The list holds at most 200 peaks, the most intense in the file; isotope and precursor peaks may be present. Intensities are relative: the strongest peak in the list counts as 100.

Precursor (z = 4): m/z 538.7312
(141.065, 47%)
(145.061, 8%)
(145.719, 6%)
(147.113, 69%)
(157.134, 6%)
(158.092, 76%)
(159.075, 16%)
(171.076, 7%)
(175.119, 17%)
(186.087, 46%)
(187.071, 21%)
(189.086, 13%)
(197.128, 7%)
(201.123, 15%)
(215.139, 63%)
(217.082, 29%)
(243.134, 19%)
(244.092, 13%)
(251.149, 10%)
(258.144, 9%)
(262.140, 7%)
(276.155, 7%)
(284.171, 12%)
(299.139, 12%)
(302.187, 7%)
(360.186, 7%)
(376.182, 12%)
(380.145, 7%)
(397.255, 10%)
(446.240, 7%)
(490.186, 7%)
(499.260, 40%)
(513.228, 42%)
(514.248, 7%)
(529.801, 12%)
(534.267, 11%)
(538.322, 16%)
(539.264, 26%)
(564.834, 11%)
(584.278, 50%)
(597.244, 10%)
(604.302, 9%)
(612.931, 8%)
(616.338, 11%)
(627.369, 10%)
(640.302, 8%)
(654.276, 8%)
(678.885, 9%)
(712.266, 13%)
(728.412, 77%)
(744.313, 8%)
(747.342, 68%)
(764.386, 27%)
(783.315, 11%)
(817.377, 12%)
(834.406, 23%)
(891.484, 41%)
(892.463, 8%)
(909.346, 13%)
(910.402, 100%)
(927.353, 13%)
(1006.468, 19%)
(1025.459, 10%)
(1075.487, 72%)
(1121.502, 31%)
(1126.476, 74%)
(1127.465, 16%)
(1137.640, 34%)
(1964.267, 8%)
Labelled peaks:
- y(1), 147.113
- a(2), 159.075
- b(2), 187.071
- internal-GVT, 258.144
- y(2), 262.140
- y(3), 376.182
- internal-TDY, 380.145
- y(5), 584.278
- b(5), 597.244
- b(6), 654.276
- y(6), 747.342
- b(7), 783.315
- b(9)-H2O, 909.346
- y(7), 910.402
- b(9), 927.353
- y(9), 1126.476
- b(11), 1127.465
Potential peptides:
* ADLHC(+57.02)GESGVTDYYAHNDK | near certain
PTMs: carbamidomethylation on C5
Elemental formula: C90H130N26O34S
Calculated mass: 2150.8963 Da
Mass error: -0.3 ppm
Source protein: Probable methylcrotonoyl-CoA carboxylase beta chain, mitochondrial (mccc-2, P34385)
Position in protein: 308-326

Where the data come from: Sample source (organism): Caenorhabditis elegans. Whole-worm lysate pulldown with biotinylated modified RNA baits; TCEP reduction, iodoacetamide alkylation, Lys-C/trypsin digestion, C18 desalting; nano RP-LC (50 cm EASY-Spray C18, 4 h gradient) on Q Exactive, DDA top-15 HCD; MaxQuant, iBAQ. Sample conditions: material: whole worm lysate, RNA bait pulldown; time: gravid adult; medium: NGM plates with E. coli HB101. The digest was prepared with trypsin. The mass spectrometer was Q Exactive. Note that fragments of known charge are reported as if singly charged.